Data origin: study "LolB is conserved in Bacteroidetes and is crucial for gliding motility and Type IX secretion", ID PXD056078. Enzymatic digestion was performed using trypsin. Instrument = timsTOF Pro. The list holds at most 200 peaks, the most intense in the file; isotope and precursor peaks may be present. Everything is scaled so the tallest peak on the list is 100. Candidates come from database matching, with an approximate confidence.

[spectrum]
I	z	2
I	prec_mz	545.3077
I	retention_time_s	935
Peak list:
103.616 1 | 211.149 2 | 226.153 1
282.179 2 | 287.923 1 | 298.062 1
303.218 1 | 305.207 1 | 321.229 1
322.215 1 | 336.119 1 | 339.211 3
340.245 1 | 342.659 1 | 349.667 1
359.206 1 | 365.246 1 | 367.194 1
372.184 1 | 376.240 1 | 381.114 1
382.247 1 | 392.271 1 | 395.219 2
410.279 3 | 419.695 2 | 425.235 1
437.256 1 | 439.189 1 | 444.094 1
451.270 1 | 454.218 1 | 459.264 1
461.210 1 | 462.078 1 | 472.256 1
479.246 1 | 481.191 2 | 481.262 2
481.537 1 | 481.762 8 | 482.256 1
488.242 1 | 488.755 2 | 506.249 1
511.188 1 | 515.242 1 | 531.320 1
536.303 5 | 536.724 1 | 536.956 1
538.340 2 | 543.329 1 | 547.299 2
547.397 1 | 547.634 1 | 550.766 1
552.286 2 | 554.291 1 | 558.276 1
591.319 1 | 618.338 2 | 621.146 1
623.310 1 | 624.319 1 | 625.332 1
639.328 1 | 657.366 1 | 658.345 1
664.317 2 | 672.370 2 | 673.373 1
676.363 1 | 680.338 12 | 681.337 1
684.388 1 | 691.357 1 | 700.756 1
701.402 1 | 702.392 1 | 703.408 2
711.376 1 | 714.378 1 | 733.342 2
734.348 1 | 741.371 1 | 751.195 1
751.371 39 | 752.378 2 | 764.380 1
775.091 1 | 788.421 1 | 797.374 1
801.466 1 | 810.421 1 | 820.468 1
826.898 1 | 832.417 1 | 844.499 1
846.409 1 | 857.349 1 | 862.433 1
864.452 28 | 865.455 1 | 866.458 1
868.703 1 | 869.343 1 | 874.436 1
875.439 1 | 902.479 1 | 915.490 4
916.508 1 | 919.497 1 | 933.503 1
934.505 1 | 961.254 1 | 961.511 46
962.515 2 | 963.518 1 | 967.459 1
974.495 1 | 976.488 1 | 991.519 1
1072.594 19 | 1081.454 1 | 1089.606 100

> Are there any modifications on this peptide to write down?
None.

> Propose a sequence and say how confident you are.
KPIAGAYVDR
Assignment confidence: 99%
Other candidates: nothing close

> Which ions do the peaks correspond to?
ion	m/z
b2	226.153
b3-H2O	321.229
b3-NH3	322.215
y3-NH3	372.184
b4-H2O	392.271
b4	410.279
y9-H2O²⁺	472.256
y9²⁺	481.262
prec-H2O²⁺	536.303
b6	538.340
y4	552.286
y5	623.310
y6	680.338
y6 iso1	681.337
b7-NH3	684.388
b7	701.402
y7	751.371
y7 iso1	752.378
y8	864.452
y8 iso1	865.455
y8 iso2	866.458
b9	915.490
y9	961.511
y9 iso1	962.515
y9 iso2	963.518
prec	1089.606

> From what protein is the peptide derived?
SusC/RagA family TonB-linked outer membrane protein (BKM63_08000, A0A1J7BVV5), residues 815 to 824; the same sequence is also encoded elsewhere (other genes: 1).

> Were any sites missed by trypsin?
The peptide contains none.

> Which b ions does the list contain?
b2, b4, b6, b7 and b9.

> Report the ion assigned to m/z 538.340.
m/z 538.340: b6, the first 6 residues (KPIAGA), charge 1+.